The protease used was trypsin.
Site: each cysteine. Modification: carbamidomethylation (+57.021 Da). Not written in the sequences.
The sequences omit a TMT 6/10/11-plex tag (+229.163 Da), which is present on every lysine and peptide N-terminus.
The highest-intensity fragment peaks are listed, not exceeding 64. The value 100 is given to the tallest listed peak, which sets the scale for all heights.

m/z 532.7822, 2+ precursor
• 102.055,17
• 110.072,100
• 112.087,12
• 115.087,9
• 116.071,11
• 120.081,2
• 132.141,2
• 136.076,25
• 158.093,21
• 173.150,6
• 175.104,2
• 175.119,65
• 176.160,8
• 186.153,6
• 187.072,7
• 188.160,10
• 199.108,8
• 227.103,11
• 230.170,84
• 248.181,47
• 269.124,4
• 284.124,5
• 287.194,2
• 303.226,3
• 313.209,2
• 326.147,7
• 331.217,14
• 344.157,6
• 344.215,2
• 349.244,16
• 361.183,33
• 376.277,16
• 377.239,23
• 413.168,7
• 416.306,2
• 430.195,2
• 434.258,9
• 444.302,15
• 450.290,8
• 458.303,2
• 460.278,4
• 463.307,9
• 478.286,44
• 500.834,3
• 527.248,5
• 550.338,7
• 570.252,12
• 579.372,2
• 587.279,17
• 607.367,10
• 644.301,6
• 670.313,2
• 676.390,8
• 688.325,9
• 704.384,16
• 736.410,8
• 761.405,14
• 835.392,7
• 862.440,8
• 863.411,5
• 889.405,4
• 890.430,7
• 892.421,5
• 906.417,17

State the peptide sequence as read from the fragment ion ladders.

Precursor (2+) at m/z 532.7822: neutral mass 1063.550 Da.

In the y series, reading runs from the C-terminus and begins at water plus a proton (19.018):
y1 175.119: +156.101 = R
y? 361.183: +186.064 = tentatively W, or A + D, or E + G, order unknown
y? 587.279: +226.096 = tentatively E + P, order unknown
y? 688.325: +101.046 = T
From the last y ion to the intact peptide (MH+): 376.23 = F with the terminal +229.16

The b-ion series, read from the N-terminus, with a start of 1.007 (one proton):
b1 377.239: +376.232 = F with the terminal +229.16
b2 478.286: +101.047 = T
b4 704.384: +226.098 = tentatively E + P, order unknown
b5 761.405: +57.021 = G
Whole peptide (MH+, less water) minus the last b ion: 285.14 = tentatively E + R, or V + W, order unknown

Across the two ladders, b 761.405 to the complement of y 175.119: 129.04 = E

These singly charged ions give only part of the sequence: FT[226.098 Da]GER.

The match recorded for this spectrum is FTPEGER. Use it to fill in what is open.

226.098 = PE (calculated 226.095)
Whole peptide: calculated 1063.550 Da, measured 1063.550.

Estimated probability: 0.95
Fragment matches:
ion	m/z
whole tag	230.170
y1	175.119
b2	478.286
y3	361.183
b1	377.239
y1-17	158.093
immonium E	102.055
y5	587.279
a1	349.244
b4	704.384
b5	761.405
immonium R-17	112.087
y5-17	570.252
y6	688.325
a2	450.290
a4	676.390
internal PEGE	413.168
y3-17	344.157
internal PEG	284.124
b2-18	460.278
immonium F	120.081
y6-18	670.313